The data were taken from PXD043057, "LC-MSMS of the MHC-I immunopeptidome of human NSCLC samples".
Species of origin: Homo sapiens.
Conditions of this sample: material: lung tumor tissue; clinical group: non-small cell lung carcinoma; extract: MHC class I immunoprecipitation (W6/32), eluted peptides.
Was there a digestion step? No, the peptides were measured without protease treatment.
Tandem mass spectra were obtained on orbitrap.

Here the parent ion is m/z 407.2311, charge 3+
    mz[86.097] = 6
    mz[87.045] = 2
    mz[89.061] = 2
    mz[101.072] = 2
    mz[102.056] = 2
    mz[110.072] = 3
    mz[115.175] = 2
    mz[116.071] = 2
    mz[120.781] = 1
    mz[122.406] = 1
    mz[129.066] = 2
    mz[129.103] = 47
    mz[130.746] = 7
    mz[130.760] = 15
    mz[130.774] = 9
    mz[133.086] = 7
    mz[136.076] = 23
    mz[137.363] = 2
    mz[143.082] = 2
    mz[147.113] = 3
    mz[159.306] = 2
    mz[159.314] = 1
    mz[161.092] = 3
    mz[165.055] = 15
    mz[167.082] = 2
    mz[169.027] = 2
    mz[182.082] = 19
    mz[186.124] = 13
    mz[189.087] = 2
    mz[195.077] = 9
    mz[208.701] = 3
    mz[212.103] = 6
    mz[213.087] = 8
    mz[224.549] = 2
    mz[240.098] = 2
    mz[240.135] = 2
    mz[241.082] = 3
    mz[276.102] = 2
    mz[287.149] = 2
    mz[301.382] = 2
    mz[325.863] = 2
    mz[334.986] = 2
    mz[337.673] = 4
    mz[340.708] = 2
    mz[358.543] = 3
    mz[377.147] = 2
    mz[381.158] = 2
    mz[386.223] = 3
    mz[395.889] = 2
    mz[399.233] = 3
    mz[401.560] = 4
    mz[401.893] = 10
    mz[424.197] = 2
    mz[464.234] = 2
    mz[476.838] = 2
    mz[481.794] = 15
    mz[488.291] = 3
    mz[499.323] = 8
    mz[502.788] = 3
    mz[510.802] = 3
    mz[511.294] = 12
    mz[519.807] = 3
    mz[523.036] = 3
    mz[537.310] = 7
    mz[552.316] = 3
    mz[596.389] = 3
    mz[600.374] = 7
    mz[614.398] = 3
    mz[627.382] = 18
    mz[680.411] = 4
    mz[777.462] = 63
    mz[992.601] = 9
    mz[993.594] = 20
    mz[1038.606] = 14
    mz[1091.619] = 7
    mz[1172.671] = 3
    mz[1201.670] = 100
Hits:
#1 QEGKPKRTLY | 0.99
Modified residues: none
Molecular formula: C54H90N16O16
Monoisotopic mass: 1218.6721 Da
Precursor mass error: -0.5 ppm
Share of listed intensity explained: 33%
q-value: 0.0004
Measured neutral mass: 1218.671 Da
Order taken from the database: G3-K4, R7-L9
Interpreted peaks: immonium L/I = 86.10 | a1 = 101.07 | immonium E = 102.06 | immonium Y = 136.08 | y1 = 182.08 | b2-H2O = 240.10 | b2-NH3 = 241.08 | y5++ = 340.71 | p-NH3+++ = 401.56 | y8++ = 481.79 | b9-H2O++ = 510.80 | b9-NH3++ = 511.29 | b9++ = 519.81 | y9-H2O++ = 537.31 | y4 = 552.32 | int. PKRTL = 596.39 | y5 = 680.41 | y6 = 777.46 | b9 = 1038.61 | y9 = 1091.62